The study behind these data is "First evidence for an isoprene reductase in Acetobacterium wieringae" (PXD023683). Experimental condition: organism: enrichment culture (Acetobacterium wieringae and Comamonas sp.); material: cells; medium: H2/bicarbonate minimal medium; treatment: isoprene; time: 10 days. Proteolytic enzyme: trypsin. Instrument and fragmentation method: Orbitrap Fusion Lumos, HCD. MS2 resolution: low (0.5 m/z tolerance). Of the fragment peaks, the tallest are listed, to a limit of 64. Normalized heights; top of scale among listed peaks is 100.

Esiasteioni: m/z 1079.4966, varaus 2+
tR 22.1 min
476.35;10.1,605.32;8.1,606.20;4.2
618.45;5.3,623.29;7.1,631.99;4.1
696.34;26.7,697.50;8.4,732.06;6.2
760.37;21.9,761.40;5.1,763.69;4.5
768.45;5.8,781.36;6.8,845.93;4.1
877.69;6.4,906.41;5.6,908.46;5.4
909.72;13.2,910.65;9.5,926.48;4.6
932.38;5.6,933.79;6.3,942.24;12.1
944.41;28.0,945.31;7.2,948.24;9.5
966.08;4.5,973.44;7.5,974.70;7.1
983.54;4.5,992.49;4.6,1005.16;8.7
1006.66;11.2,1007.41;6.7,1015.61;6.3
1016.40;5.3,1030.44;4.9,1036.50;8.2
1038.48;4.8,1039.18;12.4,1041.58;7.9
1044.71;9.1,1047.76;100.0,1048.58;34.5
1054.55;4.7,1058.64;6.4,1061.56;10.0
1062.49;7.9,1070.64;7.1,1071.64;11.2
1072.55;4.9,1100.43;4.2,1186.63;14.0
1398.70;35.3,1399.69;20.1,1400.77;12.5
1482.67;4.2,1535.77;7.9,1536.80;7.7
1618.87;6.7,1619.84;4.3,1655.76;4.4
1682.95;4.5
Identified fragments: 476.35 -> y4 or b4, 605.32 -> y5 or b5-H2O, 623.29 -> b5, 760.37 -> b6, 761.40 -> b6 M+1, 906.41 -> y16++, 926.48 -> y9-H2O, 942.24 -> b17++, 944.41 -> y9, 945.31 -> y9 M+1, 1006.66 -> b18++ or y18-H2O++, 1015.61 -> y18++, 1041.58 -> y10-NH3, 1058.64 -> y10, 1070.64 -> p-H2O++, 1100.43 -> b9, 1186.63 -> y11, 1398.70 -> y13, 1399.69 -> y13 M+1, 1482.67 -> b13
Call: KAM(ox)EFHPDKNPGNAEAEEK (99%)
Modifications: oxidation on M3
Chemical formula: C91H140N26O33S
Calculated mass: 2156.9797 Da
Bonds covered: 9 of 18
Precursor neutral mass: 2156.979 Da
Residues the ladder does not order: A2-M3, E4-F5, P7-D8, P11-N13, A14-E17, E18-K19